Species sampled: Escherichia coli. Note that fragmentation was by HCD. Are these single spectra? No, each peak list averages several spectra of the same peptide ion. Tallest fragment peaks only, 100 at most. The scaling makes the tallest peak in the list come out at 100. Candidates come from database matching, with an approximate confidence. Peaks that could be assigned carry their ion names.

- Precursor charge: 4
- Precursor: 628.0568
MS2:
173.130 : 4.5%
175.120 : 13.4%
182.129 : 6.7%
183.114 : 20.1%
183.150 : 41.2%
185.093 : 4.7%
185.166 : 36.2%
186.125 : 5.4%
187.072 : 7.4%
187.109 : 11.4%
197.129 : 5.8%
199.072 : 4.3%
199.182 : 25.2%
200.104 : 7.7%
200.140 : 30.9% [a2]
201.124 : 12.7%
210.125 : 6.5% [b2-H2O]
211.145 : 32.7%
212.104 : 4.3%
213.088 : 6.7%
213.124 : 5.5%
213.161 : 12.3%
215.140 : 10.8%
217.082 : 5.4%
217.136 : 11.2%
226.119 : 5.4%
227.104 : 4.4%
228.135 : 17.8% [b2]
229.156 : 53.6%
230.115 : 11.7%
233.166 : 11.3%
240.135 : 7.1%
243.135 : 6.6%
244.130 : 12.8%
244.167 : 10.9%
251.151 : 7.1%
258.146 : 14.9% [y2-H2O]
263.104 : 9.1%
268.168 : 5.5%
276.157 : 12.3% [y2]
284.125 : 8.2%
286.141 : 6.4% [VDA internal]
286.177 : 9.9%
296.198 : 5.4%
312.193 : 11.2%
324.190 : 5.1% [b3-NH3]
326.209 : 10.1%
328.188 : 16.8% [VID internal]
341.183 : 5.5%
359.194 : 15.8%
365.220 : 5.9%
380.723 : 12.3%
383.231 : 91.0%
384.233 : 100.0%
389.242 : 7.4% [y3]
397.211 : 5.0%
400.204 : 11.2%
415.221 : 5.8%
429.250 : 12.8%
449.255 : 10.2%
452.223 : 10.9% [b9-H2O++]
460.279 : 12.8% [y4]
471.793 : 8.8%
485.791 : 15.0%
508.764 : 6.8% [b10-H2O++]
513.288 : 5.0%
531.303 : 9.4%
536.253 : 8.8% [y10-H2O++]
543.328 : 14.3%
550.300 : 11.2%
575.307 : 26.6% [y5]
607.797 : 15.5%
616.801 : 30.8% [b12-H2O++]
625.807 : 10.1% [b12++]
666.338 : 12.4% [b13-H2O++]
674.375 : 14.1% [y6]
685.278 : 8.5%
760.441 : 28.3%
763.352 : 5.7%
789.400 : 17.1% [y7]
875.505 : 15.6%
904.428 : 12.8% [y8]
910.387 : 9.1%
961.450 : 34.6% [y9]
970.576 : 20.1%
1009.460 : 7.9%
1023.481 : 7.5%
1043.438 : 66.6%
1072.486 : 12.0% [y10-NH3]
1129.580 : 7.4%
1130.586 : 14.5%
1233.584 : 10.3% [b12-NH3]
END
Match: QVIDDAAAHLSEVAQGDDVDAIEK (prob. 0.90)
Calculated monoisotopic mass: 2508.1980 Da; Bond coverage: 10 of 23; Order taken from the database: Q1-V2, I3-E12, V13-Q15, E23-K24